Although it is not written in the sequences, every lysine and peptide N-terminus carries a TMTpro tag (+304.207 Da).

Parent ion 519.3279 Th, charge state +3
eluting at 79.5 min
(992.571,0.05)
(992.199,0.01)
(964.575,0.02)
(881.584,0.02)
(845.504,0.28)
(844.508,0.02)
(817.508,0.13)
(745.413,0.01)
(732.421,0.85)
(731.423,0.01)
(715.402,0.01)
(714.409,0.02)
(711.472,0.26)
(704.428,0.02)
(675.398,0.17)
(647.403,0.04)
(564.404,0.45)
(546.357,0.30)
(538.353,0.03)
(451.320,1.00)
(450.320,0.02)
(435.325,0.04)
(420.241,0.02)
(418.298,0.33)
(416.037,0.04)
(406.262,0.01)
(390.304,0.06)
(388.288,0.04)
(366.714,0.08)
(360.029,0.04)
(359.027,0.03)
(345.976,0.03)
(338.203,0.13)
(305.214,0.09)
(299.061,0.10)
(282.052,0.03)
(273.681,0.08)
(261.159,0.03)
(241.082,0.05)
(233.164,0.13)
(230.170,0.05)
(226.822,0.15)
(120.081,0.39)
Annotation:
mz,ion
451.320,y(1)
564.404,y(2)
711.472,y(3)
881.584,y(5)
418.298,b(1)
546.357,b(2)
675.398,b(3)
732.421,b(4)
845.504,b(5)
992.571,b(6)
714.409,b(4)-H2O
390.304,a(1)
647.403,a(3)
704.428,a(4)
817.508,a(5)
964.575,a(6)
233.164,internal-IF-CO
261.159,internal-IF
120.081,imm(F)
305.214,intact tag
Shortlist: {"LQEGIFLK": "99%"}
Chemical formula: C61[13C]14H124N12[15N]4O18; Mass error: -0.8 ppm; Cleavages seen: 7 of 7; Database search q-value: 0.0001; Protein match: Sugar fermentation stimulation protein homolog (sfsA, P61662); Taxon: Bdellovibrio bacteriovorus; Precursor neutral mass: 1554.962 Da; Residues the ladder does not order: none

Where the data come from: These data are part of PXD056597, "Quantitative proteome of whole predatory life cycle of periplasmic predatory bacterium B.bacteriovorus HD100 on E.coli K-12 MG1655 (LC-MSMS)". Sample: Bdellovibrio bacteriovorus HD100. Sample conditions: strain: HD100 and K-12 MG1655; material: cell pellet; genotype: wild type; medium: Ca/HEPES buffer. The proteins had been digested by trypsin. Spectra from Orbitrap Fusion Lumos.